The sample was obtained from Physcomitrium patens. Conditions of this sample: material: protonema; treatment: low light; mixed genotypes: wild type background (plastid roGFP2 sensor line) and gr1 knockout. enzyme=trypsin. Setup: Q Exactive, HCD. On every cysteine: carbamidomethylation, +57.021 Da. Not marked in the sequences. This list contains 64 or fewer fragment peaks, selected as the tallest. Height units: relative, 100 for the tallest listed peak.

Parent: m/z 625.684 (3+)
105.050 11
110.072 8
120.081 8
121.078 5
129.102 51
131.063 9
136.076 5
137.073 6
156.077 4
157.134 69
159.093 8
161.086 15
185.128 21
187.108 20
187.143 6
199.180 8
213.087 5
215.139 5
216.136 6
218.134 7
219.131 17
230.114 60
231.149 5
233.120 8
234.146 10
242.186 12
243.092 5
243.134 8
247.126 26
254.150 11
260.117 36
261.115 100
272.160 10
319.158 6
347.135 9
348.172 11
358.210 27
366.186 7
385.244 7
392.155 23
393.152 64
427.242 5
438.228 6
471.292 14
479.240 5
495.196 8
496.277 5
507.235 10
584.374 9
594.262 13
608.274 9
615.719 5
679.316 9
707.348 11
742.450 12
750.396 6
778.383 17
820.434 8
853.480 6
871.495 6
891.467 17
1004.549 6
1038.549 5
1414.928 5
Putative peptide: ALNDQHVLLEGTLLKPN [99%]
Mods: none
Cleavages seen: 10 of 16
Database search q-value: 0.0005
Neutral mass: 1874.030 Da
Termini: one end was not made by the enzyme
Interpreted peaks:
- 230.114: y2
- 358.210: y3
- 471.292: y4
- 584.374: y5
- 742.450: y7
- 871.495: y8
- 185.128: b2
- 679.316: b6
- 778.383: b7
- 891.467: b8
- 1004.549: b9
- 213.087: y2-NH3
- 853.480: y8-H2O
- 427.242: y8-H2O^2+
- 157.134: a2
- 254.150: internal GTL-H2O
- 272.160: internal GTL
- 385.244: internal GTLL
- 495.196: internal NDQH
- 110.072: Imm-H